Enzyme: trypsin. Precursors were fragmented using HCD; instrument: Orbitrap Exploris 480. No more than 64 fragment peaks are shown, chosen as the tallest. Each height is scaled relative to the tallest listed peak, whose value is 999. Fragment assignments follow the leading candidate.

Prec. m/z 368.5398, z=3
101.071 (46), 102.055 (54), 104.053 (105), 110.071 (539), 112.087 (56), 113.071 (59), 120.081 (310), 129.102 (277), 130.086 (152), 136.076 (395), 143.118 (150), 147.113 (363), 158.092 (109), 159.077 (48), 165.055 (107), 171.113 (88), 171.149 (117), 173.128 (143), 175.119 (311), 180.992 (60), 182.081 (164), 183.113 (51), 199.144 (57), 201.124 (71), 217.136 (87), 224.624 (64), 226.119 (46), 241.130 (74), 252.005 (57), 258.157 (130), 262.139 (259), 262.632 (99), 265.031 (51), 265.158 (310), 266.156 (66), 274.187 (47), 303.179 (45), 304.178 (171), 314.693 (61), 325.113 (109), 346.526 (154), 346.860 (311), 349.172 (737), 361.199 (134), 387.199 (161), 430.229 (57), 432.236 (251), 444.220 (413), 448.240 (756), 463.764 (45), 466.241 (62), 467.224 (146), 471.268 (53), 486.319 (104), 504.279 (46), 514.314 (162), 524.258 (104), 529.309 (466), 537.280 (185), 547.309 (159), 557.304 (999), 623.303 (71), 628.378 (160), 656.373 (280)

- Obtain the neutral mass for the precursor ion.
  1102.598 Da. Working: subtract the proton mass 1.00728 from the m/z, then multiply by 3.

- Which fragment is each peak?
  102.055 E immonium; 112.087 R-17 immonium; 129.102 y1-18; 130.086 y1-17; 147.113 y1; 224.624 y4^2; 241.130 b2-17; 258.157 b2; 262.139 y2; 349.172 y3; 387.199 b3; 430.229 y4-18; 444.220 b4; 448.240 y4; 529.309 a5; 547.309 y5; 557.304 b5; 628.378 a6; 656.373 b6

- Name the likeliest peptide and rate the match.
  TREGLVVSDK (prob. 0.99)